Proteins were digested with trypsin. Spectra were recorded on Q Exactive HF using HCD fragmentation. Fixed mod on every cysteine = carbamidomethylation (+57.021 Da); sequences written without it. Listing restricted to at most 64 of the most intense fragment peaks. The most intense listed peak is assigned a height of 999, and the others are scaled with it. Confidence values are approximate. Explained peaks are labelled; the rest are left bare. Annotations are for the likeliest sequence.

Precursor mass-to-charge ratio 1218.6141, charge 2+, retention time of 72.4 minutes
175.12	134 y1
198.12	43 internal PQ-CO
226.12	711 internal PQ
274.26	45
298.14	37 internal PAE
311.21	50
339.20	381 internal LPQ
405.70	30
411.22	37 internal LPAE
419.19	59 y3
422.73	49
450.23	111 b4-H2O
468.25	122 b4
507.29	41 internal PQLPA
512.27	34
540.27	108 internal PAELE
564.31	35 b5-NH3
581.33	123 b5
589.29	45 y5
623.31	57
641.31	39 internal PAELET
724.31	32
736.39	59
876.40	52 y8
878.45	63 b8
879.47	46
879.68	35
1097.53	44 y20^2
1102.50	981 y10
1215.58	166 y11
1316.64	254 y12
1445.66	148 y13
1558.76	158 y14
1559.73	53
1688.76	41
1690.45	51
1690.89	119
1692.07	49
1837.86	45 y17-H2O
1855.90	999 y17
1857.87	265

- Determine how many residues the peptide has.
  22 residues in total.

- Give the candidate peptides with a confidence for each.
  - ELPQLPAELETIPEASEAVEDR (near certain, 99%)

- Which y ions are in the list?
  y1, y3, y5, y8, y10, y11, y12, y13, y14, y17 and y20.

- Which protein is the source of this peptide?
  PDZ and LIM domain protein Zasp (Zasp52, A1ZA47), residues 793 to 814.

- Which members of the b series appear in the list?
  b4, b5 and b8.